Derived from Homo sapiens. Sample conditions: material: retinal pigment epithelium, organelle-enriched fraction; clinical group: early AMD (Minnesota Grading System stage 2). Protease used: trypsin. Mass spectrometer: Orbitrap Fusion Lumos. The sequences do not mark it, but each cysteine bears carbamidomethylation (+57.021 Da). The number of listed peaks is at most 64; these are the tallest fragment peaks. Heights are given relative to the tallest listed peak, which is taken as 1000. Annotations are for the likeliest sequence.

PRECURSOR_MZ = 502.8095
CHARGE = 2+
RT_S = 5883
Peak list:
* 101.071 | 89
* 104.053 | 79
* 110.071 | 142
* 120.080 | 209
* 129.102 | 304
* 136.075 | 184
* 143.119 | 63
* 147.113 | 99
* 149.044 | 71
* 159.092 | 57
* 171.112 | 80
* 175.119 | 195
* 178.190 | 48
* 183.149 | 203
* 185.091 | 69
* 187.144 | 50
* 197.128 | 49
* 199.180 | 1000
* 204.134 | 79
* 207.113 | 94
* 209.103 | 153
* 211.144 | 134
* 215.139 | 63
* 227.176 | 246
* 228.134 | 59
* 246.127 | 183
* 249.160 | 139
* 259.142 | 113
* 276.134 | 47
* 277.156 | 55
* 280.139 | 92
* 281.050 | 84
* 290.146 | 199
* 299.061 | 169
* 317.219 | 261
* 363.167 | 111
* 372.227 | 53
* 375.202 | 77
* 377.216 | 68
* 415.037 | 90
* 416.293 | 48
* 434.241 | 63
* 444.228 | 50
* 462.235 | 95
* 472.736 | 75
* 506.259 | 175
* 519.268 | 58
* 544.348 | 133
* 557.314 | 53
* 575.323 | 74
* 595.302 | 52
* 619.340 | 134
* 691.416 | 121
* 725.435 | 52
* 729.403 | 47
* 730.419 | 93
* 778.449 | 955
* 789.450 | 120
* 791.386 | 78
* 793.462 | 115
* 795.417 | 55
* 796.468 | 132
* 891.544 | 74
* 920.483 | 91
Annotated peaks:
147.113,y1
204.134,y2
317.219,y3
416.293,y4
544.348,y6
691.416,y7
778.449,y8
891.544,y9
227.176,b2
129.102,y1-H2O
199.180,a2
228.134,internal-GAV
276.134,internal-FGA
363.167,internal-SFGA
375.202,internal-FGAV
120.080,imm(F)
Best candidate: LISFGAVLGK
Estimated probability: 0.99
PTMs: none | Molecular formula: C48H81N11O12 | Intensity explained: 45% | Backbone bonds with an ion: 8 of 9 | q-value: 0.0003 | Neutral mass: 1003.604 Da | Specificity: one end was not made by the enzyme